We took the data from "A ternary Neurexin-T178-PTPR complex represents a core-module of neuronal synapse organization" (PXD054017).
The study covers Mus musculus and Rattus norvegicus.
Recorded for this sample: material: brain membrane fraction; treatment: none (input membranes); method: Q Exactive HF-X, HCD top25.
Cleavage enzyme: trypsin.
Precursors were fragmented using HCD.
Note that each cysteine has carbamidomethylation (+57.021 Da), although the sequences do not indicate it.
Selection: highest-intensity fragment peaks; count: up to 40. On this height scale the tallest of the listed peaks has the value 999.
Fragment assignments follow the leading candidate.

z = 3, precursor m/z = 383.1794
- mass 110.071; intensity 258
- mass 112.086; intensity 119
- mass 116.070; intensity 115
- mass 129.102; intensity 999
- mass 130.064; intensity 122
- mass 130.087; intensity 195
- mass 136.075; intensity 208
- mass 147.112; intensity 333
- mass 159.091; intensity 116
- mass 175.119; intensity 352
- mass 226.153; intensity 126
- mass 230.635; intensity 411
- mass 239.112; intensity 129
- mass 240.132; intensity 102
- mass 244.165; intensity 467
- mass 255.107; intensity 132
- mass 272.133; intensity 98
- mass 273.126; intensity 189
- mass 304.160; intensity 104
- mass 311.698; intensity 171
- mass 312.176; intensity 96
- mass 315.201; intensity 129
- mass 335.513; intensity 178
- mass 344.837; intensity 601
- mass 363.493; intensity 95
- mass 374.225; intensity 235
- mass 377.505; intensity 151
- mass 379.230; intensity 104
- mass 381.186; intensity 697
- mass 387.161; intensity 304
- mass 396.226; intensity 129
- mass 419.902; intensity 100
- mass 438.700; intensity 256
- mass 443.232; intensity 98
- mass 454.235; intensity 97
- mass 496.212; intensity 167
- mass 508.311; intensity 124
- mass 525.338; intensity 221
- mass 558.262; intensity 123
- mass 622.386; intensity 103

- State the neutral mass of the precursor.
  The neutral mass is 1146.516 Da, from (m/z − 1.00728) × 3.

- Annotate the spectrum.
  R-17 immonium 112.086; W immonium 159.091; y1 175.119; y3^2+ 230.635; b2-17 255.107; b2 272.133; y2 304.160; y7^3+ 344.837; precursor-17^3+ 377.505; y5^2+ 381.186; b3 387.161; y6^2+ 438.700; y3-17 443.232; y4-17 558.262

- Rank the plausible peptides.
  DRDWDRER
Confidence: almost certain
Not ruled out: n/a